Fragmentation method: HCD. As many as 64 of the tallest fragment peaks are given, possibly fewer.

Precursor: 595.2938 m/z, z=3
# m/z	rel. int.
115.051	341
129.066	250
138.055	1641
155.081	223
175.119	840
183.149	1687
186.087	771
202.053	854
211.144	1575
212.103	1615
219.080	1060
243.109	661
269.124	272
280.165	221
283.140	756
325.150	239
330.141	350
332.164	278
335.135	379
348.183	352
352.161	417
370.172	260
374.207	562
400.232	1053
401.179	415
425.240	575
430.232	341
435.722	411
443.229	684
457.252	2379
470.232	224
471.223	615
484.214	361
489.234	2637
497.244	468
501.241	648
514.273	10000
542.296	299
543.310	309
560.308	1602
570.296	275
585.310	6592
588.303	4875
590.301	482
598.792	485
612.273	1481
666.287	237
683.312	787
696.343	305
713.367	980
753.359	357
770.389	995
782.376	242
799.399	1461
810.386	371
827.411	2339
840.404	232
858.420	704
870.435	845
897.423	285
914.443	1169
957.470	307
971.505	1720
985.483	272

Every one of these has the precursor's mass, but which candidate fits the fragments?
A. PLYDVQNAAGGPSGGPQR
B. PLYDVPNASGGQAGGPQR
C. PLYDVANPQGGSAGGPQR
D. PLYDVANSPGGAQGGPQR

The answer is B. Count of matched b and y ions: 9 for A, 18 for B, 12 for C and 13 for D.

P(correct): 99%
Assigned peaks: {"115.05": "GG internal", "129.07": "AG internal", "155.08": "GP internal", "175.12": "y1", "183.15": "a2", "186.09": "NA internal", "211.14": "b2", "212.10": "PN internal", "243.11": "GGQ internal", "283.14": "PNA internal", "330.14": "NASG internal", "370.17": "PNAS internal", "374.21": "b3", "400.23": "y3", "457.25": "y4", "471.22": "b4-H2O", "484.21": "PNASGG internal", "489.23": "b4", "497.24": "y5-NH3", "514.27": "y5", "560.31": "a5", "570.30": "b5-H2O", "585.31": "y6", "588.30": "b5", "598.79": "y13(2+)", "696.34": "y7-NH3", "713.37": "y7", "753.36": "y8-NH3", "770.39": "y8", "782.38": "b7-NH3", "799.40": "b7", "810.39": "y9-NH3", "827.41": "y9", "870.44": "b8", "897.42": "y10-NH3", "914.44": "y10", "957.47": "b9", "985.48": "y11"}